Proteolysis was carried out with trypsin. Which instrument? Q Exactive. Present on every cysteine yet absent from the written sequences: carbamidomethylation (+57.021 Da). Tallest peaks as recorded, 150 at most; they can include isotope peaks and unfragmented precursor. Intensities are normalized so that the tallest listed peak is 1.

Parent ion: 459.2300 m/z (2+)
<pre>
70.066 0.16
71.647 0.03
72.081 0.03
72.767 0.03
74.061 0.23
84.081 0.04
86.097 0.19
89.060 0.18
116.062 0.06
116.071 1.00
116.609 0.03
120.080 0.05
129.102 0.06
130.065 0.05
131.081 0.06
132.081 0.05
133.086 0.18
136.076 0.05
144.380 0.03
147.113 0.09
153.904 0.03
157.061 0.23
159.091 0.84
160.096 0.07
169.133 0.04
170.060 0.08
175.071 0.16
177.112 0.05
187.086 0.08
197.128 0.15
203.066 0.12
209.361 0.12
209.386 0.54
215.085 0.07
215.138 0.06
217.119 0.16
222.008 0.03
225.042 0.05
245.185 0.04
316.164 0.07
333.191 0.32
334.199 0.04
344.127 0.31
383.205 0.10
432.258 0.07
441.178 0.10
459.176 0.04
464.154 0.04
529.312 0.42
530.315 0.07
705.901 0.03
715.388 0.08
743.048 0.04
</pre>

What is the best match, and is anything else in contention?
SDWPVWK (prob. 0.99)

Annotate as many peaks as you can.
y1 (147.11) | y2 (333.19) | y3 (432.26) | y4 (529.31) | y5 (715.39) | b2 (203.07) | y1-H2O (129.10) | y2-NH3 (316.16) | a2 (175.07) | int(WPV) (383.21) | imm. P (70.07) | imm. V (72.08) | imm. K-NH3 (84.08) | imm. W (159.09) | imm. W M+1 (160.10) | y4 M+1 (530.32)